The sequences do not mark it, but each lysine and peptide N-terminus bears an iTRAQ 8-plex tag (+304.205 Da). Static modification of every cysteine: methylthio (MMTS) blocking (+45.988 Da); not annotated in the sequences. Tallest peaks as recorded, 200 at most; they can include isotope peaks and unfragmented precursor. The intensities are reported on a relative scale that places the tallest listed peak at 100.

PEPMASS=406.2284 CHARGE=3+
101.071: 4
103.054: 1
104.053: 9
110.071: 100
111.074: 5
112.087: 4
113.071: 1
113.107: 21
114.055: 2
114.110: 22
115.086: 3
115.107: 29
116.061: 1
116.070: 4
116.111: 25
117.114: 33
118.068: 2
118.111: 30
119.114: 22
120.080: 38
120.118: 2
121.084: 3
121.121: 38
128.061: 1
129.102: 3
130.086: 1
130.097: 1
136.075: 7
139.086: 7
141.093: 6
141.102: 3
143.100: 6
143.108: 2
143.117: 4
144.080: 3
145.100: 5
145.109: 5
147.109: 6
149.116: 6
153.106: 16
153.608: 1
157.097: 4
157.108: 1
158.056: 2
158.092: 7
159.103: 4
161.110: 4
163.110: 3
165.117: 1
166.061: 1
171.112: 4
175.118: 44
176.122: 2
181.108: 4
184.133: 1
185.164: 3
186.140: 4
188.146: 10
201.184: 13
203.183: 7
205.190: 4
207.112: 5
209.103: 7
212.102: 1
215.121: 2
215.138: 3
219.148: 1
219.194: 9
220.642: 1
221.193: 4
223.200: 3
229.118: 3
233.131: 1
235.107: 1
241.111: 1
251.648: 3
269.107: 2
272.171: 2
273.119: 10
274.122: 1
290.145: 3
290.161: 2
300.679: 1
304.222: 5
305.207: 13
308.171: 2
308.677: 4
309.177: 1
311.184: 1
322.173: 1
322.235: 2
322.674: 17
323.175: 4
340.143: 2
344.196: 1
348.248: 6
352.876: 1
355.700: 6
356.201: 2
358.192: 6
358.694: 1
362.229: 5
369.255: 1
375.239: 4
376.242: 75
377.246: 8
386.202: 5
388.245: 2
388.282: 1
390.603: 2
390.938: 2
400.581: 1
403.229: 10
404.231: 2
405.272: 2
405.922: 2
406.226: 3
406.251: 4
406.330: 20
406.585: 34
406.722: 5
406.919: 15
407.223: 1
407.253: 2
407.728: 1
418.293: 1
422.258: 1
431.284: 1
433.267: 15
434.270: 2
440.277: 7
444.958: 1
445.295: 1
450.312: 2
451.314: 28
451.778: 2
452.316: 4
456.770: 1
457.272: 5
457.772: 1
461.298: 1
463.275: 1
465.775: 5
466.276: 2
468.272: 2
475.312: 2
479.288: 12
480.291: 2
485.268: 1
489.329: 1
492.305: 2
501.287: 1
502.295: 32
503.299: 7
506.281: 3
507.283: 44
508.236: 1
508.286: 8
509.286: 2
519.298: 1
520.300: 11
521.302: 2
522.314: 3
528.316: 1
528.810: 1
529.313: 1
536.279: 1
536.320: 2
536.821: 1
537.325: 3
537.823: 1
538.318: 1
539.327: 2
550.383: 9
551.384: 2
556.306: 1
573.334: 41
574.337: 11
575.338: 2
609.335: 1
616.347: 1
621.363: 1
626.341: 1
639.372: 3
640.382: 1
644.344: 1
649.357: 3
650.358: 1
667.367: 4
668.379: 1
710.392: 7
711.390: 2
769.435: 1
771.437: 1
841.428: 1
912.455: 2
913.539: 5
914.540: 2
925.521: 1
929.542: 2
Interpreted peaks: 175.118 -> y1; 290.145 -> y2; 403.229 -> y3; 502.295 -> y4; 251.648 -> y4^2+; 573.334 -> y5; 710.392 -> y6; 355.700 -> y6^2+; 841.428 -> y7; 376.242 -> b1; 507.283 -> b2; 644.344 -> b3; 322.674 -> b3^2+; 358.192 -> b4^2+; 157.108 -> y1-18; 158.092 -> y1-17; 273.119 -> y2-17; 386.202 -> y3-17; 485.268 -> y4-17; 556.306 -> y5-17; 626.341 -> b3-18; 348.248 -> a1; 479.288 -> a2; 616.347 -> a3; 406.226 -> precursor^3+; 143.117 -> internal-AV-28; 171.112 -> internal-AV; 181.108 -> internal-HA-28; 209.103 -> internal-HA; 229.118 -> internal-ID; 241.111 -> internal-MH-28; 269.107 -> internal-MH; 308.171 -> internal-HAV; 340.143 -> internal-MHA; 104.053 -> imm M; 110.071 -> imm H; 112.087 -> imm R-17; 113.107 -> tag reporter; 114.110 -> tag reporter; 115.107 -> tag reporter; 116.111 -> tag reporter; 117.114 -> tag reporter; 118.111 -> tag reporter; 119.114 -> tag reporter; 120.118 -> tag reporter; 121.121 -> tag reporter; 111.074 -> imm H isotope; 176.122 -> y1 isotope; 274.122 -> y2-17 isotope; 323.175 -> b3^2+ isotope; 356.201 -> y6^2+ isotope; 358.694 -> b4^2+ isotope; 377.246 -> b1 isotope; 404.231 -> y3 isotope; 480.291 -> a2 isotope; 503.299 -> y4 isotope; 508.286 -> b2 isotope; 509.286 -> b2 2nd isotope; 574.337 -> y5 isotope; 575.338 -> y5 2nd isotope; 711.390 -> y6 isotope
Proposed peptides:
1. AMHAVIDR - 98%
Mods: only the fixed ones; Monoisotopic mass: 1215.6701 Da; Mass error: -5.5 ppm; Matched intensity: 59%; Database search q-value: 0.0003; Residues whose order the peaks leave open: none

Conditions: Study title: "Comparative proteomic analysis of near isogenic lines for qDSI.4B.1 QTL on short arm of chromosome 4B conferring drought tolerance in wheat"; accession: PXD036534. Species: Triticum aestivum. The sample: strain: near-isogenic line pair qDSI.4B.1-8; material: flag leaf; time: 7 days after anthesis; fraction: 8. The enzyme used for digestion was trypsin. Source instrument: Q Exactive HF.